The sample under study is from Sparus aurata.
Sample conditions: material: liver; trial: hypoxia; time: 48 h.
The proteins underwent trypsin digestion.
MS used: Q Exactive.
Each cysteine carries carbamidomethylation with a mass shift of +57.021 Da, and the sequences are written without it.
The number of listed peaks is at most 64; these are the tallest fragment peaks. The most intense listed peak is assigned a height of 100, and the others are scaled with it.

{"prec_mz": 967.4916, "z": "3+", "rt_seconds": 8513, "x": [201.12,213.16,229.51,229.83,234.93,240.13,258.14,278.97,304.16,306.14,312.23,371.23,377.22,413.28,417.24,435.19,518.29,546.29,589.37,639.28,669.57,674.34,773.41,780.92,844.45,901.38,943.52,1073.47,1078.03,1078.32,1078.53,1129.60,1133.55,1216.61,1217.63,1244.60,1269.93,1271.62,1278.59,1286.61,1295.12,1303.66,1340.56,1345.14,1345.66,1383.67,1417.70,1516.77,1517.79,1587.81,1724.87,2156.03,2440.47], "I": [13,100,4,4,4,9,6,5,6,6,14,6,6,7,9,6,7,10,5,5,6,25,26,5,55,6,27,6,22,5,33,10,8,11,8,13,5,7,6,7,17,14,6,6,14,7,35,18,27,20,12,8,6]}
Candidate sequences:
1. VLVTGFEPFGEHAVNSSWVAVQELER (prob. 0.99)
Molecular formula: C132H198N34O40 | Bonds covered: 17 of 25 | Protein match: Pyroglutamyl-peptidase I (PGPEP1, A0A671UQP0) | Species: Sparus aurata | Observed mass: 2899.453 Da | Order not fixed by the main ion series: V1-L2, G5-E7, P8-E11, E25-R26
Identified fragments:
201.12 → int(VT)
213.16 → b2
240.13 → int(VTG-H2O)
258.14 → int(VTG)
304.16 → y2
306.14 → int(TGF)
312.23 → b3
371.23 → int(LVTG)
413.28 → b4
417.24 → y3
435.19 → int(TGFE)
546.29 → y4
639.28 → int(PFGEHA)
674.34 → y5
773.41 → y6
844.45 → y7
943.52 → y8
1078.03 → y19++
1078.53 → y19++ M+1
1129.60 → y9
1133.55 → y20-H2O++
1244.60 → y22++
1286.61 → y23-NH3++
1295.12 → y23++
1303.66 → y11
1417.70 → y12
1516.77 → y13
1517.79 → y13 M+1
1587.81 → y14
1724.87 → y15